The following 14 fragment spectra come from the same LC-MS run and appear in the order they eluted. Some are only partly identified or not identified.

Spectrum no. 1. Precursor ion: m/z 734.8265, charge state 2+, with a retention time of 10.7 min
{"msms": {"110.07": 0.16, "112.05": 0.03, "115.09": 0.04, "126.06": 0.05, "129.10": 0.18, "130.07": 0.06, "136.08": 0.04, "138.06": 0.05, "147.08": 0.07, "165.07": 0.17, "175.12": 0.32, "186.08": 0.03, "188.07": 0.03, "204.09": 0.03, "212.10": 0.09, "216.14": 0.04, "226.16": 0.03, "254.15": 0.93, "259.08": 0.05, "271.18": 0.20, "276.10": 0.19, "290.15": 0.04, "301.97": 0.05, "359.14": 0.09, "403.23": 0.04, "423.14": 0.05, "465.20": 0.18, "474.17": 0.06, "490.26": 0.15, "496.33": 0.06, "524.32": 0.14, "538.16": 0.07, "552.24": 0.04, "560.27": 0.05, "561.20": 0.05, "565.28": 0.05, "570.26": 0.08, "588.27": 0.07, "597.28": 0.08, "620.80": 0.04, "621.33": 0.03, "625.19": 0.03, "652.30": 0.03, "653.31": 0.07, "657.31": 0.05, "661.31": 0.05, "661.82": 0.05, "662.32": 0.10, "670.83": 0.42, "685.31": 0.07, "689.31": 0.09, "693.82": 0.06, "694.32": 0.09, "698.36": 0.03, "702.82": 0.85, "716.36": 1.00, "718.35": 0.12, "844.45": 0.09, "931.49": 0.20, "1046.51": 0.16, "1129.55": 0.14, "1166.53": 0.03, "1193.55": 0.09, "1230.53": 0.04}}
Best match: M(+15.99)QM(+15.99)DSKPESLDR
P(correct): 99%
Modifications: oxidation on M1 and oxidation on M3
Calculated mass: 1467.6334 Da
Precursor mass error: +3.4 ppm
Backbone bonds with an ion: 10 of 11
Peaks accounted for: y1 at 175.12; y2 at 290.15; y3 at 403.23; y4 at 490.26; y6 at 716.36; y7 at 844.45; y8 at 931.49; y9 at 1046.51; y10 at 1193.55; y10++ at 597.28; y11++ at 661.31; b2 at 276.10; b3 at 423.14; b4 at 538.16; b5 at 625.19; y10-CH4SO at 1129.55; y10-CH4SO++ at 565.28; y10-H2O++ at 588.27; y11-H2O++ at 652.30; b2-CH4SO at 212.10; b2-NH3 at 259.08; b3-CH4SO at 359.14; b4-CH4SO at 474.17; b5-CH4SO at 561.20; b11-CH4SO at 1230.53; precursor-CH4SO++ at 702.82

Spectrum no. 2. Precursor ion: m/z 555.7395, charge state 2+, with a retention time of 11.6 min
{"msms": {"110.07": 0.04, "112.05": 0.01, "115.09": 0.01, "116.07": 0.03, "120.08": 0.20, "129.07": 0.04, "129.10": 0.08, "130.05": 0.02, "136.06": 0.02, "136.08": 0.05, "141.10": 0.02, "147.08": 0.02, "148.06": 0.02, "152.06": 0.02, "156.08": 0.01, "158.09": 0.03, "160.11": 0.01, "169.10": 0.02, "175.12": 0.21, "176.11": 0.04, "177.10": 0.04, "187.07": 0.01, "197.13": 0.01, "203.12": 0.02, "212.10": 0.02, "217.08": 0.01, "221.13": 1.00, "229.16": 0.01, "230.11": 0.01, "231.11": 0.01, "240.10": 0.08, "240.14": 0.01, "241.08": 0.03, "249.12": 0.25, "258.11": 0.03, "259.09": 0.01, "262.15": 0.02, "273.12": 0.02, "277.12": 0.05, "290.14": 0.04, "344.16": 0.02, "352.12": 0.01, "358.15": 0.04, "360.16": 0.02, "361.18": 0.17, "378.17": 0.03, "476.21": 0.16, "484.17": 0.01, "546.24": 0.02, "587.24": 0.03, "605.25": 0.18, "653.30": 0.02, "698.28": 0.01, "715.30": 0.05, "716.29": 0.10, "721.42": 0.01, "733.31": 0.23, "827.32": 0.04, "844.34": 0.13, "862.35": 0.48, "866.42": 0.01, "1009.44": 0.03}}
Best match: TFEQEDADR
P(correct): 99%
Modifications: none
Calculated mass: 1109.4625 Da
Precursor mass error: +1.7 ppm
Backbone bonds with an ion: 7 of 8
Source protein: Eukaryotic translation initiation factor 3 subunit B (PRT1, A0A2J8DTU9)
Location: 659-667
Protein's organism: Verticillium dahliae
Peaks accounted for: y1 at 175.12; y2 at 290.14; y3 at 361.18; y4 at 476.21; y5 at 605.25; y6 at 733.31; y7 at 862.35; b2 at 249.12; b3 at 378.17; y1-NH3 at 158.09; y2-NH3 at 273.12; y3-NH3 at 344.16; y5-H2O at 587.24; y6-H2O at 715.30; y6-NH3 at 716.29; y6-H2O++ at 358.15; y7-H2O at 844.34; b2-H2O at 231.11; b3-H2O at 360.16; a2 at 221.13; internal DA at 187.07; internal EQ-CO at 230.11; internal EQ-H2O at 240.10; internal EQ at 258.11; internal FE at 277.12; immonium F at 120.08

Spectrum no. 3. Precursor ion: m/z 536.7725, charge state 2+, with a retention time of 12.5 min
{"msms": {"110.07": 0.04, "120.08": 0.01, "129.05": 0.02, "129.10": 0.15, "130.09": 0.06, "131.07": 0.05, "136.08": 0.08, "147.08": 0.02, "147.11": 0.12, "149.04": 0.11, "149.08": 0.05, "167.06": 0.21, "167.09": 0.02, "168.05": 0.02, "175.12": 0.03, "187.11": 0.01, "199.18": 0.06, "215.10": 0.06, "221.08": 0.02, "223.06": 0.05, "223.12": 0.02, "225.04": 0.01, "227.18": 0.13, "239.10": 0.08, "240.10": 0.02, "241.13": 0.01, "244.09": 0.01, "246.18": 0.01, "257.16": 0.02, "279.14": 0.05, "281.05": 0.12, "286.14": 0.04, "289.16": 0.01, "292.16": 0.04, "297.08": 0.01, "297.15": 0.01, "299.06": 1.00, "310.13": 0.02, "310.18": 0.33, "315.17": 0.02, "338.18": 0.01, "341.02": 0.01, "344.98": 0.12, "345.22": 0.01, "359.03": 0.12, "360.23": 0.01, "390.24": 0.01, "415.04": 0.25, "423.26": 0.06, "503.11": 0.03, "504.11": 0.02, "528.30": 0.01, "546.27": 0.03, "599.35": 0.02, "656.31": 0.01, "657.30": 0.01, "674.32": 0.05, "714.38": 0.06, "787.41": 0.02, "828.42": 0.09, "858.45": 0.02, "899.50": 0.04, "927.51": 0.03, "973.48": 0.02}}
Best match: VDALQQENR
P(correct): 90%
Modifications: none
Calculated mass: 1071.5309 Da
Precursor mass error: -0.4 ppm
Backbone bonds with an ion: 7 of 8
Peaks accounted for: y1 at 175.12; y2 at 289.16; y4 at 546.27; y5 at 674.32; y6 at 787.41; y7 at 858.45; y8 at 973.48; b2 at 215.10; b3 at 286.14; y5-H2O at 656.31; y5-NH3 at 657.30; a2 at 187.11
Another precursor seems to contribute: LRSEIDNVK, charge 2, m/z 537.30; its peaks: y1 at 147.11; y2 at 246.18; y3 at 360.23; b5 at 599.35; b6 at 714.38; b7 at 828.42

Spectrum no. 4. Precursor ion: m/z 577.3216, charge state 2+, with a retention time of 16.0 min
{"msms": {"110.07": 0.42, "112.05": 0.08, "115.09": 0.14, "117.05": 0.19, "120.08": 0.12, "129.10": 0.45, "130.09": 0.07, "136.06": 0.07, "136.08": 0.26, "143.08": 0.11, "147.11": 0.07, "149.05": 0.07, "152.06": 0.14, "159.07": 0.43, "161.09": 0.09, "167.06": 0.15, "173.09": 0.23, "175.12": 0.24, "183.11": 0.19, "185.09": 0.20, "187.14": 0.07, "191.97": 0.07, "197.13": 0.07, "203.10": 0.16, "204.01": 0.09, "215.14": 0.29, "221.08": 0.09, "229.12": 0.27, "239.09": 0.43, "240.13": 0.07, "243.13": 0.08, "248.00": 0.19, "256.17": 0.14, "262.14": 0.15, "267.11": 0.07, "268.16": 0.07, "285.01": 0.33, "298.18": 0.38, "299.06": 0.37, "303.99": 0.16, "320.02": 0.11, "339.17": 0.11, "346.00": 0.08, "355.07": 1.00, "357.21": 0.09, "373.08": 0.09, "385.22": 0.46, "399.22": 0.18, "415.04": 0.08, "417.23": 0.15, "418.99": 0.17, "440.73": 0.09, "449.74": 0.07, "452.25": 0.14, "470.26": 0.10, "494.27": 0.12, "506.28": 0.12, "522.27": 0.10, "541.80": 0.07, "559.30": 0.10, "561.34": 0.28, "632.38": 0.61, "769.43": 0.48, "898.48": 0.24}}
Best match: AALEHAATTLR
P(correct): 99%
Modifications: none
Calculated mass: 1152.6251 Da
Precursor mass error: +3.1 ppm
Backbone bonds with an ion: 7 of 10
Peaks accounted for: y1 at 175.12; y5 at 561.34; y6 at 632.38; y7 at 769.43; y7++ at 385.22; y8 at 898.48; y8++ at 449.74; y9++ at 506.28; y10++ at 541.80; b2 at 143.08; b3 at 256.17; b5 at 522.27; y8-H2O++ at 440.73; a2 at 115.09; a5 at 494.27; immonium H at 110.07

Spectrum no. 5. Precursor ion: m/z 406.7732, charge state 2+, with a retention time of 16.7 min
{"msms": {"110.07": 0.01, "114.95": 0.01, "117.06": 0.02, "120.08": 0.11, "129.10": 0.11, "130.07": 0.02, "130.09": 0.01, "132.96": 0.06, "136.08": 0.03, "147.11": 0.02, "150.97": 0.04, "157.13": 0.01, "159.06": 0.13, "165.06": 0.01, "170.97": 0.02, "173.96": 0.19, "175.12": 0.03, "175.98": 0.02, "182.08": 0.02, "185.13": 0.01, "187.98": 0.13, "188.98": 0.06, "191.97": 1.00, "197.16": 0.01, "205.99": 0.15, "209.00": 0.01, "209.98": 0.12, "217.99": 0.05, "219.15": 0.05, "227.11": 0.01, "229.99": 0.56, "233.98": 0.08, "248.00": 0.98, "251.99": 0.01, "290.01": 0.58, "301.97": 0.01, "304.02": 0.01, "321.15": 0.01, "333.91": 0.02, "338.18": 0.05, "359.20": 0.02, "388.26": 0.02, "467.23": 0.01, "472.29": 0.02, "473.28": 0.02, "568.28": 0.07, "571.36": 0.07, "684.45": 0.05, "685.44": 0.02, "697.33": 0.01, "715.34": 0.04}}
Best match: KLVLPSR
P(correct): 90%
Modifications: none
Calculated mass: 811.5280 Da
Precursor mass error: +4.8 ppm
Backbone bonds with an ion: 5 of 6
Source protein: non-specific serine/threonine protein kinase (BJF96_g10249, A0A2J8FH47)
Location: 616-622
Protein's organism: Verticillium dahliae
Peaks accounted for: y1 at 175.12; y3 at 359.20; y4 at 472.29; y5 at 571.36; y6 at 684.45

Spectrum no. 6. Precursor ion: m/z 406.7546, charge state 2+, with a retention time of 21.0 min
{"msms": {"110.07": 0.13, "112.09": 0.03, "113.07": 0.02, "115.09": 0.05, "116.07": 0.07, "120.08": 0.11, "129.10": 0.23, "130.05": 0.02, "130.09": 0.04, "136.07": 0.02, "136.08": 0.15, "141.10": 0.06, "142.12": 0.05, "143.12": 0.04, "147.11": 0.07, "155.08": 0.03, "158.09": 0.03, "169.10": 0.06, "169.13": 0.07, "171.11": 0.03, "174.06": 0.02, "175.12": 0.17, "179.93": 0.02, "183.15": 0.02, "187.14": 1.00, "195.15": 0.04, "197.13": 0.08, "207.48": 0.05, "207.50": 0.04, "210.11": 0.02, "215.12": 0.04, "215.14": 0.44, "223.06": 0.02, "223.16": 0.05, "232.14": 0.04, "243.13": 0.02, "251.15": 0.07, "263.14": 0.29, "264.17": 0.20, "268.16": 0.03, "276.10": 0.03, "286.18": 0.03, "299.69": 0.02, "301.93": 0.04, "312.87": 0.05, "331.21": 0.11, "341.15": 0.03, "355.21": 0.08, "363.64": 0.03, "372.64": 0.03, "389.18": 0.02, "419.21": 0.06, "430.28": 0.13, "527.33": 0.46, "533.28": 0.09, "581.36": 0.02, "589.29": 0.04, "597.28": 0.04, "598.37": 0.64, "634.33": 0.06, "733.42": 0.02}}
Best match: TIAPVVGR
P(correct): 99%
Modifications: none
Calculated mass: 811.4916 Da
Precursor mass error: +3.8 ppm
Backbone bonds with an ion: 6 of 7
Peaks accounted for: y1 at 175.12; y2 at 232.14; y3 at 331.21; y4 at 430.28; y5 at 527.33; y5++ at 264.17; y6 at 598.37; y6++ at 299.69; b2 at 215.14; b3 at 286.18; y1-NH3 at 158.09; y2-NH3 at 215.12; b2-H2O at 197.13; b3-H2O at 268.16; a2 at 187.14; internal AP-CO at 141.10; internal AP at 169.10; immonium R-NH3 at 112.09

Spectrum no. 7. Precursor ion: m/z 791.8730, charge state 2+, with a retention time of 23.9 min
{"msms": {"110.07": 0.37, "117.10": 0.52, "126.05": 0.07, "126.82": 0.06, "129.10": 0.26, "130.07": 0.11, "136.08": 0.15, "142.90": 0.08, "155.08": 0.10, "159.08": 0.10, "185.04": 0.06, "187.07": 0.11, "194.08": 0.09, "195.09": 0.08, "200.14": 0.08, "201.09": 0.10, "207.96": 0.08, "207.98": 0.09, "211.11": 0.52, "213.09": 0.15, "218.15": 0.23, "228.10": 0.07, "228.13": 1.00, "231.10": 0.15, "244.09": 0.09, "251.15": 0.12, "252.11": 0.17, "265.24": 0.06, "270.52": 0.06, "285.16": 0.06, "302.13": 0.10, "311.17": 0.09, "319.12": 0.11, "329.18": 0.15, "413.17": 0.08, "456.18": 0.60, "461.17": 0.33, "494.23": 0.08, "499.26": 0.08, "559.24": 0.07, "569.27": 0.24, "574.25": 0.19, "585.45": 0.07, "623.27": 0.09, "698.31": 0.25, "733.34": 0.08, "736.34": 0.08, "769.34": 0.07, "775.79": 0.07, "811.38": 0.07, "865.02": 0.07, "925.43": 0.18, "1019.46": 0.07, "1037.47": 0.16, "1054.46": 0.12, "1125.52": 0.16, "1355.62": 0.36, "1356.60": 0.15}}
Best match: VQTEAENLELHNEG
P(correct): 99%
Modifications: none
Calculated mass: 1581.7271 Da
Precursor mass error: +2.8 ppm
Backbone bonds with an ion: 10 of 13
Peaks accounted for: y3 at 319.12; y4 at 456.18; y5 at 569.27; y6 at 698.31; y7 at 811.38; y8 at 925.43; y9 at 1054.46; y10 at 1125.52; y12 at 1355.62; b2 at 228.13; b3 at 329.18; y2-H2O at 187.07; y9-NH3 at 1037.47; y13-H2O++ at 733.34; b2-NH3 at 211.11; b3-H2O at 311.17; a2 at 200.14; internal EA at 201.09; internal TE-H2O at 213.09; internal TE at 231.10; internal EN at 244.09; internal LH at 251.15; internal HN at 252.11; internal TEA at 302.13; immonium H at 110.07

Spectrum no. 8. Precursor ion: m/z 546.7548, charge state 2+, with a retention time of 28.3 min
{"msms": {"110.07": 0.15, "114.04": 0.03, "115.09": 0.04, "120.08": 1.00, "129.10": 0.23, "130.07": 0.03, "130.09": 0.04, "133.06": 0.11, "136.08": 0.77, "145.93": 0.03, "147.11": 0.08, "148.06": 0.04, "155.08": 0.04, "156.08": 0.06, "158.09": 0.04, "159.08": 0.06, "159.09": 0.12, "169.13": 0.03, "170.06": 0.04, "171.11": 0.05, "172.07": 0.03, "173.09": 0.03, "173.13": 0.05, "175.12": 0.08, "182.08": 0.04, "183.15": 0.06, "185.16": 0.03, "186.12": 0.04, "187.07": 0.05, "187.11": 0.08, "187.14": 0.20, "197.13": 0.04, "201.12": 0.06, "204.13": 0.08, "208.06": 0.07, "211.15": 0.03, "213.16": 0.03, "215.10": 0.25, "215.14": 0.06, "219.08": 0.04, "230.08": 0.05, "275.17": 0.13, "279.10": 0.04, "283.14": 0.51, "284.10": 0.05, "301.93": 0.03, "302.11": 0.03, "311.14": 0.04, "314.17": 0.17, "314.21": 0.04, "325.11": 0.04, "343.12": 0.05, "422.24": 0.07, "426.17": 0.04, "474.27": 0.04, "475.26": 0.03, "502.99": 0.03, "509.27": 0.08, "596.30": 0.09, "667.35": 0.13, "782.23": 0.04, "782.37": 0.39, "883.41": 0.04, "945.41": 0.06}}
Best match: FYDASSFAGK
P(correct): 99%
Modifications: none
Calculated mass: 1091.4924 Da
Precursor mass error: +2.4 ppm
Backbone bonds with an ion: 8 of 9
Peaks accounted for: y1 at 147.11; y2 at 204.13; y3 at 275.17; y4 at 422.24; y5 at 509.27; y6 at 596.30; y7 at 667.35; y8 at 782.37; b2 at 311.14; b3 at 426.17; y1-H2O at 129.10; y1-NH3 at 130.09; y2-H2O at 186.12; y2-NH3 at 187.11; a2 at 283.14; internal AS at 159.08; internal DA at 187.07; internal YD at 279.10; immonium F at 120.08; immonium Y at 136.08

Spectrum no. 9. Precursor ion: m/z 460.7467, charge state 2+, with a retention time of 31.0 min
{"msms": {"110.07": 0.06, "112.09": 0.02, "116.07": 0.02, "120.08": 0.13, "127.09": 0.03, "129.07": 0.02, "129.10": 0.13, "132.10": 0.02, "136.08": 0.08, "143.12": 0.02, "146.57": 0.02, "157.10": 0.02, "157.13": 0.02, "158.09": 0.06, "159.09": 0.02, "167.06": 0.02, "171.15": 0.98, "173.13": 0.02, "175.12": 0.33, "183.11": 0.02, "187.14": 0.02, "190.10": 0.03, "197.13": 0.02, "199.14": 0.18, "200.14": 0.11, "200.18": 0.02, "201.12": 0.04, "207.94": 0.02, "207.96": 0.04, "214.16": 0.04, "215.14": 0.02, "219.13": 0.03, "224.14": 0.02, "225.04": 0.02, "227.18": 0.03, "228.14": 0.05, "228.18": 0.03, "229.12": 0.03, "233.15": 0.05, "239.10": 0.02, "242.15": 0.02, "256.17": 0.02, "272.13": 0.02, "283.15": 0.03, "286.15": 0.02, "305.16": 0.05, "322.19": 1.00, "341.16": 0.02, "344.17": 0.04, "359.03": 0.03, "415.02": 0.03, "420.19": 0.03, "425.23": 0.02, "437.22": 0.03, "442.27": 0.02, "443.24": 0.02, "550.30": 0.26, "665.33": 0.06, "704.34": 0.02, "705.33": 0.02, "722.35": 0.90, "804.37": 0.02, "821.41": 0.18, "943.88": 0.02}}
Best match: VVGDIDFR
P(correct): 99%
Modifications: none
Calculated mass: 919.4763 Da
Precursor mass error: +2.7 ppm
Backbone bonds with an ion: 7 of 7
Source protein: Pescadillo homolog (NOP7, A0A444S0J1)
Location: 218-225
Protein's organism: Verticillium dahliae
Peaks accounted for: y1 at 175.12; y2 at 322.19; y3 at 437.22; y4 at 550.30; y5 at 665.33; y6 at 722.35; y7 at 821.41; b2 at 199.14; b3 at 256.17; y1-NH3 at 158.09; y2-NH3 at 305.16; y3-NH3 at 420.19; y6-H2O at 704.34; a2 at 171.15; internal VG-CO at 129.10; internal VG at 157.10; internal DI-CO at 201.12; internal DI at 229.12; internal VGD at 272.13; immonium R-NH3 at 112.09; immonium F at 120.08

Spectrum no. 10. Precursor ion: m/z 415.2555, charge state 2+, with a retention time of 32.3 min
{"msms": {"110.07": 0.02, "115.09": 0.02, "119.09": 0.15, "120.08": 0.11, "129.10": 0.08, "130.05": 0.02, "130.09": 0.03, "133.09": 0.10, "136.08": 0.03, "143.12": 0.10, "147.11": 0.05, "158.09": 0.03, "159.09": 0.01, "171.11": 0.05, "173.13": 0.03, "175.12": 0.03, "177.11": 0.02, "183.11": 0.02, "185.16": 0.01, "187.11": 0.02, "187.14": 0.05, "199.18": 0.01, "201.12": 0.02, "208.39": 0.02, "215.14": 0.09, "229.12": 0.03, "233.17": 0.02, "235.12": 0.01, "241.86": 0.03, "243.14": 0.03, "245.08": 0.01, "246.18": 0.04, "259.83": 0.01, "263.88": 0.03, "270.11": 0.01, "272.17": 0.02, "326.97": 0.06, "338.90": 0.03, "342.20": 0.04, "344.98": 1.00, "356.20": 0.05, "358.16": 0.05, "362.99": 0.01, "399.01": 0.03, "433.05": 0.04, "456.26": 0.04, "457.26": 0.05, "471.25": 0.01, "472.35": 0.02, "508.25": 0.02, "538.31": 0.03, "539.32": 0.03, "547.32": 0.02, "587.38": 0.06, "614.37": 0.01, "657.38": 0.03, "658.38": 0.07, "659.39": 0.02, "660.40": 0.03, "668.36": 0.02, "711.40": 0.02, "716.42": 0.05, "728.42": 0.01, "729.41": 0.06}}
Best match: LEDLLVK
P(correct): 70%
Also possible: ELDLVLK (prob. 20%)
Peaks accounted for (first sequence): y1 at 147.11; y2 at 246.18; y4 at 472.35; y5 at 587.38; y6 at 716.42; b2 at 243.14; b3 at 358.16; b4 at 471.25; y1-H2O at 129.10; y1-NH3 at 130.09; a2 at 215.14

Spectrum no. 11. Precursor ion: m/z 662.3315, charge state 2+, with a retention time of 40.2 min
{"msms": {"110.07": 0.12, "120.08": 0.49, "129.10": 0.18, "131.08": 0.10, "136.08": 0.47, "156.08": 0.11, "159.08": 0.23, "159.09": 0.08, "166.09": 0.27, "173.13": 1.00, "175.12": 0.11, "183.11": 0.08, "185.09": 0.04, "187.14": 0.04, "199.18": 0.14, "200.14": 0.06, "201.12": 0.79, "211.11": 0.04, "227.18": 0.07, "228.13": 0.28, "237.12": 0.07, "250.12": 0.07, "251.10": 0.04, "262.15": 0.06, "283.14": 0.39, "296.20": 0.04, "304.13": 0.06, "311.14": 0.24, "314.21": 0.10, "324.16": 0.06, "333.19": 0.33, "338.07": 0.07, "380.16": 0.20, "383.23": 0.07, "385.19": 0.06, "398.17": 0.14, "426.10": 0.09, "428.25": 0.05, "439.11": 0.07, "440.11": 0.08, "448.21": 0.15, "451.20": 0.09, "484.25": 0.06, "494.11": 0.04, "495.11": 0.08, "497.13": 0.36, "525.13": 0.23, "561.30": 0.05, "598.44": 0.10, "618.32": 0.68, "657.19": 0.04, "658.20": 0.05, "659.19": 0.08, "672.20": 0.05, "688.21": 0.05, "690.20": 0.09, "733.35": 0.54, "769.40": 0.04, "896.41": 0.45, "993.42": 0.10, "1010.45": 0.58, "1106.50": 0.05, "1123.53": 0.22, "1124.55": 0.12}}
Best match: SLLNYDGLDASR
P(correct): 99%
Modifications: none
Calculated mass: 1322.6466 Da
Precursor mass error: +1.4 ppm
Backbone bonds with an ion: 10 of 11
Peaks accounted for: y1 at 175.12; y2 at 262.15; y3 at 333.19; y4 at 448.21; y5 at 561.30; y6 at 618.32; y7 at 733.35; y8 at 896.41; y9 at 1010.45; y10 at 1123.53; b2 at 201.12; b3 at 314.21; b4 at 428.25; y9-NH3 at 993.42; y10-NH3 at 1106.50; b2-H2O at 183.11; b3-H2O at 296.20; a2 at 173.13; internal AS-CO at 131.08; internal AS at 159.08; internal LL-CO at 199.18; internal LN-CO at 200.14; internal LL at 227.18; internal LN at 228.13; immonium Y at 136.08

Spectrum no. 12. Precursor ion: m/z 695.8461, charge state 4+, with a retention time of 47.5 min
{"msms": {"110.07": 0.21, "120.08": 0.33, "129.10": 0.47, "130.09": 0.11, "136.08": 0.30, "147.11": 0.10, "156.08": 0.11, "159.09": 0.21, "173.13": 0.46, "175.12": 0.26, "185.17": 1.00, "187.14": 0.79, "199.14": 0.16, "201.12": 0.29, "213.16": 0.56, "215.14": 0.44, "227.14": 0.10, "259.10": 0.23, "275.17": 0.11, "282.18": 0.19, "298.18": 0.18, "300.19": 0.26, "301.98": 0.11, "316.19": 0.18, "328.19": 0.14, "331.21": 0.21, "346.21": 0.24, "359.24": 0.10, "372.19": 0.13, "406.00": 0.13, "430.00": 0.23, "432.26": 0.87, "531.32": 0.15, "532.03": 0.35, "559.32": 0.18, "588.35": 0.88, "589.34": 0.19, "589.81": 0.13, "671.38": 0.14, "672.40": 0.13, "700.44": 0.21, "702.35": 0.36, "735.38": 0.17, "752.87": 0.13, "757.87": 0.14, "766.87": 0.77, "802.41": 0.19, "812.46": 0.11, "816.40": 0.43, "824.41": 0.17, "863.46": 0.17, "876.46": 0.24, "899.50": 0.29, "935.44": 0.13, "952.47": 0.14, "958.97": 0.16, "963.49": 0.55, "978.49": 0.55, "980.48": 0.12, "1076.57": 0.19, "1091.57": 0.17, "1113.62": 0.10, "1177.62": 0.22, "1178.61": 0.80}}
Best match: SGNIVLHTDHTLDEVLGDEM(+15.99)GVTGVR
P(correct): 90%
Modifications: oxidation on M20
Calculated mass: 2779.3447 Da
Precursor mass error: +3.8 ppm
Backbone bonds with an ion: 12 of 25
Peaks accounted for: y1 at 175.12; y3 at 331.21; y4 at 432.26; y5 at 531.32; y6 at 588.35; y7 at 735.38; b3 at 259.10; b4 at 372.19; b13++ at 702.35; b14++ at 766.87; b15++ at 816.40; b18++ at 958.97; y7-CH4SO at 671.38; b14-H2O++ at 757.87; immonium H at 110.07

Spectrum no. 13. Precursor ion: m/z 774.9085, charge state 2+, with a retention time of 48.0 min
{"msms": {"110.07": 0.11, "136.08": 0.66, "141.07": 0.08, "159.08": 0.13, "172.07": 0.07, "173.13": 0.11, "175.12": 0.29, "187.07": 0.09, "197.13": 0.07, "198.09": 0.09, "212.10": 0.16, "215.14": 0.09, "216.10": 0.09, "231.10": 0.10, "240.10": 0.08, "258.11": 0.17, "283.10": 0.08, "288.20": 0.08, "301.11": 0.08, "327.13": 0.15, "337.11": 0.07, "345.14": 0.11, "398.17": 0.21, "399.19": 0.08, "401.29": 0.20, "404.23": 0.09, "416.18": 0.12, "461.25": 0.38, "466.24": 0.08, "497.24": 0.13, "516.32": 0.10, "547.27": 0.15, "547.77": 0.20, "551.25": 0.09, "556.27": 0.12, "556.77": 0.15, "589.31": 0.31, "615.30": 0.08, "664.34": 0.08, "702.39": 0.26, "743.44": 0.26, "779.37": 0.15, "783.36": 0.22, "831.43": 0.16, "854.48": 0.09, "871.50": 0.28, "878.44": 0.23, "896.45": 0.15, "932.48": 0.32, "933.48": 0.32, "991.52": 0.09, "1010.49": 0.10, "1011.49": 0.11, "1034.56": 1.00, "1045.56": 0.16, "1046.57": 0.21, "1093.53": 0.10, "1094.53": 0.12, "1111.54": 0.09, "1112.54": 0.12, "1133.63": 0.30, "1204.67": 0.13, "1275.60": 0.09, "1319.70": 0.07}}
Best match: GTADAVYQNLDIIR
P(correct): 99%
Modifications: none
Calculated mass: 1547.7944 Da
Precursor mass error: +5.2 ppm
Backbone bonds with an ion: 11 of 13
Peaks accounted for: y1 at 175.12; y2 at 288.20; y3 at 401.29; y4 at 516.32; y6 at 743.44; y7 at 871.50; y8 at 1034.56; y9 at 1133.63; y10 at 1204.67; y11 at 1319.70; b2 at 159.08; b4 at 345.14; b5 at 416.18; y7-NH3 at 854.48; b2-H2O at 141.07; b3-H2O at 212.10; b4-H2O at 327.13; b5-H2O at 398.17; b6-H2O at 497.24; internal AD at 187.07; internal ADA at 258.11; immonium Y at 136.08
Another precursor seems to contribute: RPPDSTELNTYLTELQGGATR, charge 3, m/z 773.72; its peaks: y4 at 404.23; y5 at 461.25; b4 at 466.24; y6 at 589.31; y7 at 702.39; b7 at 783.36; y8 at 831.43; b8 at 896.45; y9 at 932.48; b9 at 1010.49; y10 at 1045.56; b10 at 1111.54

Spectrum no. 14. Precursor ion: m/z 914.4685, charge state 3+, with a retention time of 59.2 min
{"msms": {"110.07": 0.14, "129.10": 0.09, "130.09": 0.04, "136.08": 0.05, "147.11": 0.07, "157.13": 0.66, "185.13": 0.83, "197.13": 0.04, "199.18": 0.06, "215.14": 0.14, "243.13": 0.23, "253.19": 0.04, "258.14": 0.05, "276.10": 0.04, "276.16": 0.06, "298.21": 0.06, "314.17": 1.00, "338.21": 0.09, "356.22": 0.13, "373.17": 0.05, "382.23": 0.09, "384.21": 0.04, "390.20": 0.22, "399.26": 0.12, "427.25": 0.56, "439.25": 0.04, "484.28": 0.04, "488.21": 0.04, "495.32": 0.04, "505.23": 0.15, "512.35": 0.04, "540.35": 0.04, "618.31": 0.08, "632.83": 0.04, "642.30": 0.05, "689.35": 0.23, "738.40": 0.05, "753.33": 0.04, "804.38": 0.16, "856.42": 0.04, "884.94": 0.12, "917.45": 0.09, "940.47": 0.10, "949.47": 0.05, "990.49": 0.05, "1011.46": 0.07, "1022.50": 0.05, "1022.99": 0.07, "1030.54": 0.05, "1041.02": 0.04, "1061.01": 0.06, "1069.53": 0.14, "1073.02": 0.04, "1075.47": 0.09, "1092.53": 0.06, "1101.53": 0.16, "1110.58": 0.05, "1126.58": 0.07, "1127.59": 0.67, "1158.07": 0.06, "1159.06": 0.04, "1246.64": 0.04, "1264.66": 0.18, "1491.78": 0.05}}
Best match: AIELLGTM(+15.99)QGGYNIHPLIDALDNEK
P(correct): 99%
Modifications: oxidation on M8
Calculated mass: 2740.3742 Da
Precursor mass error: +3.5 ppm
Backbone bonds with an ion: 20 of 24
Peaks accounted for: y1 at 147.11; y2 at 276.16; y3 at 390.20; y4 at 505.23; y5 at 618.31; y6 at 689.35; y7 at 804.38; y8 at 917.45; y10 at 1127.59; y11 at 1264.66; y11++ at 632.83; y13 at 1491.78; y16++ at 884.94; y18++ at 1022.50; y19++ at 1073.02; y20++ at 1101.53; y21++ at 1158.07; b2 at 185.13; b3 at 314.17; b4 at 427.25; b5 at 540.35; b10 at 1030.54; b16++ at 856.42; y1-H2O at 129.10; y1-NH3 at 130.09; y2-H2O at 258.14; y3-NH3 at 373.17; y10-NH3 at 1110.58; y11-H2O at 1246.64; y17-NH3++ at 940.47; y18-CH4SO++ at 990.49; y19-CH4SO++ at 1041.02; y20-H2O++ at 1092.53; b11-H2O at 1069.53; a2 at 157.13; a4 at 399.26; a5 at 512.35; internal IE-CO at 215.14; internal IE at 243.13; internal M(+15.99)Q at 276.10; internal IEL-H2O at 338.21; internal IEL at 356.22; internal PLID at 439.25; immonium H at 110.07; immonium Y at 136.08; y18++ 13C at 1022.99

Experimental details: The sample was digested using trypsin. Setup: Q Exactive, HCD.